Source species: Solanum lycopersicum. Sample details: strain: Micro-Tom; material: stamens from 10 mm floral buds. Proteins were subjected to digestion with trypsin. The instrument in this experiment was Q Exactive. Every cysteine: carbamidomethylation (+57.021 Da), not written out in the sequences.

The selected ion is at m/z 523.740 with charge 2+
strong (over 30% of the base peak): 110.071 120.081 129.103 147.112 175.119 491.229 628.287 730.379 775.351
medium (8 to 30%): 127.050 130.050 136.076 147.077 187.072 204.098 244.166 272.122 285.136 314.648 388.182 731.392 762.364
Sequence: GDVFHCSPK (secure)
Modifications: only the fixed ones
Protein match: Clp R domain-containing protein (LOC101260161, A0A3Q7IPI3)
Protein positions: 157-165
Measured neutral mass: 1045.465 Da
Annotation:
110.071  H immonium
120.081  F immonium
129.103  y1-18
147.112  y1
244.166  y2
272.122  b3
285.136  FH internal
314.648  y5^2
388.182  y6^2
491.229  y4
628.287  y5
775.351  y6